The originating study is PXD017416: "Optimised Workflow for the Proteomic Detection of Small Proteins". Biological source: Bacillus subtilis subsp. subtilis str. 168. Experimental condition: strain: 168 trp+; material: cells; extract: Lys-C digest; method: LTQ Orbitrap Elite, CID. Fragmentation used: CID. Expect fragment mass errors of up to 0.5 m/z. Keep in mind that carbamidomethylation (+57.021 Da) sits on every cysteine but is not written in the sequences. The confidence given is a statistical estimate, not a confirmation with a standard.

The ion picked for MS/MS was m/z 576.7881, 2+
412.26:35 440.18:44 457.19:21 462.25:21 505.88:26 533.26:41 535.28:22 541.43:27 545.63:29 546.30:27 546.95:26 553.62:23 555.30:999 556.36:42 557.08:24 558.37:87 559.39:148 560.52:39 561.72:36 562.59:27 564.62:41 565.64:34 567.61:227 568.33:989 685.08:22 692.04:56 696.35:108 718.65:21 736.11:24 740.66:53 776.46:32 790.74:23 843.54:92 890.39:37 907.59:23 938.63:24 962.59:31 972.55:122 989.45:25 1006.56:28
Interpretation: [Carbamyl]-HEFSSYLVK
ID confidence: moderate, 75%
Also possible: n/a
Interpreted peaks:
412.26 35 n/a
440.18 44 n/a
457.19 21 b3
462.25 21 n/a
505.88 26 n/a
533.26 41 n/a
535.28 22 n/a
541.43 27 n/a
545.63 29 n/a
546.30 27 n/a
546.95 26 n/a
553.62 23 n/a
555.30 999 n/a
556.36 42 n/a
557.08 24 n/a
558.37 87 n/a
559.39 148 n/a
560.52 39 n/a
561.72 36 n/a
562.59 27 n/a
564.62 41 n/a
565.64 34 n/a
567.61 227 parent-H2O++
568.33 989 n/a
685.08 22 n/a
692.04 56 n/a
696.35 108 y6
718.65 21 n/a
736.11 24 n/a
740.66 53 n/a
776.46 32 b6-H2O
790.74 23 n/a
843.54 92 y7
890.39 37 n/a
907.59 23 b7
938.63 24 n/a
962.59 31 n/a
972.55 122 y8
989.45 25 n/a
1006.56 28 b8